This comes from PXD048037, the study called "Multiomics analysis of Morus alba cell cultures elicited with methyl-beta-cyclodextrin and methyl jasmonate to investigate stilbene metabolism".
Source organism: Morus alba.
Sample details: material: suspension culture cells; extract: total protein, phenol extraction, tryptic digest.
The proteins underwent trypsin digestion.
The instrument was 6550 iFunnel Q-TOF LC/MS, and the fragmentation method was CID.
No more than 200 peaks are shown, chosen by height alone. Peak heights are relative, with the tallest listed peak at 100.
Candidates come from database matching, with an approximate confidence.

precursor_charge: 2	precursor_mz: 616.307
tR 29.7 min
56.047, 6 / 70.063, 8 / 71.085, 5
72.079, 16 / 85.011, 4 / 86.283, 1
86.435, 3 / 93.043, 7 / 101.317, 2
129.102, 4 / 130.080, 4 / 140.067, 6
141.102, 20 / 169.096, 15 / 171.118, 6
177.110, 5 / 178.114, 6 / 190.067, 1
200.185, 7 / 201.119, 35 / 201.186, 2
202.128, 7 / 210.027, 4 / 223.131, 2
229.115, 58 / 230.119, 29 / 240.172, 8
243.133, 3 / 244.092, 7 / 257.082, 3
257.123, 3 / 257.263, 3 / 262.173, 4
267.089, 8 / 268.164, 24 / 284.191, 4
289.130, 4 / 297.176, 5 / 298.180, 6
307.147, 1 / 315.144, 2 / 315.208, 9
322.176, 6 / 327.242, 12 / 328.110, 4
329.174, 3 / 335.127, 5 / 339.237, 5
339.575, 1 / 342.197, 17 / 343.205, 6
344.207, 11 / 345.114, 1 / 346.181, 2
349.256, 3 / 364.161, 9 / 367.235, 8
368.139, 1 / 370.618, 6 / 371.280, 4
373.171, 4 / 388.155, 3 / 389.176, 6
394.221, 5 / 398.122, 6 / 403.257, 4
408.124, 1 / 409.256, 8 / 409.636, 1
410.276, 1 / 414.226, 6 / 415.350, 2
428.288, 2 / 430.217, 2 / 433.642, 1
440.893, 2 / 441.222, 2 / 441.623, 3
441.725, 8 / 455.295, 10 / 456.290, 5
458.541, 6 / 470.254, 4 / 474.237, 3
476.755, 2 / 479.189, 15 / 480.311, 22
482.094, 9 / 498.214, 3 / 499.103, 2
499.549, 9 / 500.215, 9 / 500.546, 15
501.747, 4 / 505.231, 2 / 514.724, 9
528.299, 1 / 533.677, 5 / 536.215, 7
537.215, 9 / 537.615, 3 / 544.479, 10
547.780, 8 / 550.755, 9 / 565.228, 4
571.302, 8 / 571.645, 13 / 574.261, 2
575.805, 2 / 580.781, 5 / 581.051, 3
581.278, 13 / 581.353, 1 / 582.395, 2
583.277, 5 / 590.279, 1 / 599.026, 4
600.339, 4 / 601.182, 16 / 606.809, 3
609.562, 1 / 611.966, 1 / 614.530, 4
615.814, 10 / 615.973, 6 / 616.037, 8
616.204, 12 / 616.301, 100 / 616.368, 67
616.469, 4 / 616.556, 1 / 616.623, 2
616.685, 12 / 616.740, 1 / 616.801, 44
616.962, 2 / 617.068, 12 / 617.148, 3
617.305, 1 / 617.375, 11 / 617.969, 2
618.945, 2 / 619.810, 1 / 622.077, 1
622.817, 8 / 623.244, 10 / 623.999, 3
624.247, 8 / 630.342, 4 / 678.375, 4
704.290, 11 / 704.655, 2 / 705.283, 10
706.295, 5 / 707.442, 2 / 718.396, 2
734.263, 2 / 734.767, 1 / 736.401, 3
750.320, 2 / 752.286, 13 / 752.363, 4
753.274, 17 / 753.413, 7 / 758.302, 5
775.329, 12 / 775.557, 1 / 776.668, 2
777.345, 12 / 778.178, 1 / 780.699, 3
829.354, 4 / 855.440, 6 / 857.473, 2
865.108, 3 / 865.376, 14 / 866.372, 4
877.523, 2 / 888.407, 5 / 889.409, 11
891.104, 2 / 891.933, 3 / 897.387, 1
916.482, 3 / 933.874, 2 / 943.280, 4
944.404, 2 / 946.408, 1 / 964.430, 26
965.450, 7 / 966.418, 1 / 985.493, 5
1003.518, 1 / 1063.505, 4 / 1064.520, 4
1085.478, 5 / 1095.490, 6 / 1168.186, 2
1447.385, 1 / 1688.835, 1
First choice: APVVLESGN(deam)GC(cam)K
Estimated confidence: near certain, 99%
PTMs: deamidation on N9 and carbamidomethylation on C11
Chemical formula: C51H86N14O19S
Theoretical neutral mass: 1230.5914 Da
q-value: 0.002
Neutral mass: 1230.599 Da
Peak annotations: precursor++ 616.30 | y9 964.43 | b3 268.16 | b5 480.31 | a2 141.10 | V immonium 72.08 | b2 169.10 | y4 479.19 | y8 865.38 | y7 752.29 | y6 623.24 | y3 364.16 | b4 367.24 | a3 240.17 | y6 isotope 624.25 | P immonium 70.06 | b8 753.41 | y5 536.22 | a4 339.24 | y11++ 580.78 | b11 1085.48 | y1-H2O 129.10 | y2-H2O 289.13 | b7-H2O 678.38 | y10 1063.51 | y8 isotope 866.37 | y7-H2O 734.26 | y9-H2O 946.41 | y7-NH3++ 368.14 | y2 307.15